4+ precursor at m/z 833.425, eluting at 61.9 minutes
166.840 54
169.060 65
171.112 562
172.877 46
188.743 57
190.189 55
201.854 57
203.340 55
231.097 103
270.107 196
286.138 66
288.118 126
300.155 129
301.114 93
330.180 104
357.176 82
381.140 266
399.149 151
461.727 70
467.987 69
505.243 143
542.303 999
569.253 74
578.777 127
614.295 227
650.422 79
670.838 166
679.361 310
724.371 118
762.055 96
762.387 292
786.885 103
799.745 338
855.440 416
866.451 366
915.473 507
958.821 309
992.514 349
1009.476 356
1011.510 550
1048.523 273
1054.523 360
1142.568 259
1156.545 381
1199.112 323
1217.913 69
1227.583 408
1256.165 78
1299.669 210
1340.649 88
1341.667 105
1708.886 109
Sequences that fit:
- AVEGTEFSILNDAFKGPTLIAFSNEHPGAAAR: 0.99
Modifications: none
Calculated mass: 3329.6681 Da
Intensity explained: 62%
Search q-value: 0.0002
Stretches of unproven order: A1-V2, T5-E6, S8-I9, N11-A13, F14-L19, N24-E25, P27-R32
Labelled peaks: 171.112 is b2; 231.097 is internal TE; 270.107 is internal EGT-H2O; 286.138 is internal VEG; 288.118 is internal EGT; 300.155 is b3; 301.114 is internal NDA; 357.176 is b4; 461.727 is y9++; 505.243 is y10++; 542.303 is y6; 569.253 is b6-H2O; 578.777 is y11++; 614.295 is y12++; 670.838 is y13++; 679.361 is y7; 762.055 is y22+++; 799.745 is y23+++; 866.451 is y25+++; 915.473 is y26+++; 992.514 is y19++; 1009.476 is y10; 1142.568 is y22++; 1156.545 is y11; 1199.112 is y23++; 1227.583 is y12

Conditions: Protein digestion was performed with trypsin. Note that the data were acquired on Orbitrap Fusion Lumos with HCD fragmentation.